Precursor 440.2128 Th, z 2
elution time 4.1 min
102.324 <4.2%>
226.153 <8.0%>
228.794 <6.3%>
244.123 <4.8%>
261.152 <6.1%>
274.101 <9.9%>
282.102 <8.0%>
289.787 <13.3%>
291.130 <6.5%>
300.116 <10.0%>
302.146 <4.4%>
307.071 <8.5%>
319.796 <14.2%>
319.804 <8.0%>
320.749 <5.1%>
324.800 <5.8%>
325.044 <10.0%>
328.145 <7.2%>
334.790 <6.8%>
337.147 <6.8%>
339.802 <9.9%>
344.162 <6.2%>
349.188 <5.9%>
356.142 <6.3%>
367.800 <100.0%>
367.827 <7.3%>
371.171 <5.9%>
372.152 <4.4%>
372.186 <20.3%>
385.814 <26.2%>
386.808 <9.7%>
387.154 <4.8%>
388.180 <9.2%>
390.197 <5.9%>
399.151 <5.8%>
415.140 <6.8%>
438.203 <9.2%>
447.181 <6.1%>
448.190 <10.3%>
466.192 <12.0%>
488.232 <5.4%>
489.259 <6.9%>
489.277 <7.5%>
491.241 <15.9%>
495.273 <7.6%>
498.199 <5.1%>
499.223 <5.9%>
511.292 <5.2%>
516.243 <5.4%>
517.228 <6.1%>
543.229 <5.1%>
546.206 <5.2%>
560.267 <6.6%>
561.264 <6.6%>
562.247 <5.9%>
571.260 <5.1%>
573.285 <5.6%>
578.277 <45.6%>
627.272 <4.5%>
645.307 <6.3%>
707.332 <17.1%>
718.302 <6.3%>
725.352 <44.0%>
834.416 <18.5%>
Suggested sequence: GPFSTENK (prob. 99%)
Mods: none
Formula: C38H58N10O14
Theoretical neutral mass: 878.4134 Da
Observed mass: 878.411 Da
Residues whose order the peaks leave open: G1-P2, N7-K8
Marked peaks:
102.324 <4.2%> "unassigned"
226.153 <8.0%> "unassigned"
228.794 <6.3%> "unassigned"
244.123 <4.8%> "y(2)-NH3"
261.152 <6.1%> "y(2)"
274.101 <9.9%> "unassigned"
282.102 <8.0%> "unassigned"
289.787 <13.3%> "unassigned"
291.130 <6.5%> "unassigned"
300.116 <10.0%> "unassigned"
302.146 <4.4%> "b(3)"
307.071 <8.5%> "unassigned"
319.796 <14.2%> "unassigned"
319.804 <8.0%> "unassigned"
320.749 <5.1%> "unassigned"
324.800 <5.8%> "unassigned"
325.044 <10.0%> "unassigned"
328.145 <7.2%> "unassigned"
334.790 <6.8%> "unassigned"
337.147 <6.8%> "unassigned"
339.802 <9.9%> "unassigned"
344.162 <6.2%> "unassigned"
349.188 <5.9%> "unassigned"
356.142 <6.3%> "unassigned"
367.800 <100.0%> "unassigned"
367.827 <7.3%> "unassigned"
371.171 <5.9%> "b(4)-H2O"
372.152 <4.4%> "unassigned"
372.186 <20.3%> "y(3)-H2O"
385.814 <26.2%> "unassigned"
386.808 <9.7%> "unassigned"
387.154 <4.8%> "unassigned"
388.180 <9.2%> "unassigned"
390.197 <5.9%> "y(3)"
399.151 <5.8%> "unassigned"
415.140 <6.8%> "unassigned"
438.203 <9.2%> "unassigned"
447.181 <6.1%> "unassigned"
448.190 <10.3%> "unassigned"
466.192 <12.0%> "unassigned"
488.232 <5.4%> "unassigned"
489.259 <6.9%> "unassigned"
489.277 <7.5%> "unassigned"
491.241 <15.9%> "y(4)"
495.273 <7.6%> "unassigned"
498.199 <5.1%> "unassigned"
499.223 <5.9%> "unassigned"
511.292 <5.2%> "unassigned"
516.243 <5.4%> "unassigned"
517.228 <6.1%> "unassigned"
543.229 <5.1%> "unassigned"
546.206 <5.2%> "unassigned"
560.267 <6.6%> "y(5)-H2O"
561.264 <6.6%> "unassigned"
562.247 <5.9%> "int(PFSTE)"
571.260 <5.1%> "unassigned"
573.285 <5.6%> "unassigned"
578.277 <45.6%> "y(5)"
627.272 <4.5%> "unassigned"
645.307 <6.3%> "unassigned"
707.332 <17.1%> "y(6)-H2O"
718.302 <6.3%> "unassigned"
725.352 <44.0%> "y(6)"
834.416 <18.5%> "unassigned"

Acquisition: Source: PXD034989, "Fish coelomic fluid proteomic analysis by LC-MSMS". The peptides come from proteins digested with trypsin. Instrument | timsTOF Pro.